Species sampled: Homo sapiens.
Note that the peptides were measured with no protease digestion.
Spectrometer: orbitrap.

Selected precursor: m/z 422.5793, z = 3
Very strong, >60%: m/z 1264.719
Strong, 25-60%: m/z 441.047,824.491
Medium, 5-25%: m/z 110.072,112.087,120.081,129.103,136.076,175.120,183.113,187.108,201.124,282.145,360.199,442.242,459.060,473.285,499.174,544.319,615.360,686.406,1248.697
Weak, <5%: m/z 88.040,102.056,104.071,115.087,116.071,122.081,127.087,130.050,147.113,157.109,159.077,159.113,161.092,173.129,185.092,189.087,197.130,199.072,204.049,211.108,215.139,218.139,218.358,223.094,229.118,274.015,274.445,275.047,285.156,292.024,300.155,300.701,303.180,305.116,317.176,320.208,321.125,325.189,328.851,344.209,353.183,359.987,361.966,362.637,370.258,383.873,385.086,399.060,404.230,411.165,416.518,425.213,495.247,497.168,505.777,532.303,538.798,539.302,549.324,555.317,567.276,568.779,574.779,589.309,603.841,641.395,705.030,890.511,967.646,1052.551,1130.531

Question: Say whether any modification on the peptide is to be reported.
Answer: No, none.

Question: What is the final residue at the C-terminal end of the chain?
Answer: Residue: arginine (R).

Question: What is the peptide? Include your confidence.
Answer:
- RVADFKAFRR - 99%

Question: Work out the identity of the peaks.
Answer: 88.040 (immonium D) | 112.087 (immonium R-NH3) | 120.081 (b2-NH3++) | 157.109 (y1-H2O+) | 175.120 (y1+) | 404.230 (y6-NH3++) | 425.213 (b4-NH3+) | 442.242 (b4+) | 505.777 (y8++) | 532.303 (y4-NH3+) | 549.324 (y4+) | 555.317 (y9++) | 589.309 (b5+) | 824.491 (y6+)

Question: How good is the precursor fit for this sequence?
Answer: Since the calculated m/z is 422.5790, the error works out to +0.6 ppm.

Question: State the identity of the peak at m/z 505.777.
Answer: m/z 505.777, ion y8++, the last 8 residues (ADFKAFRR), charge 2+.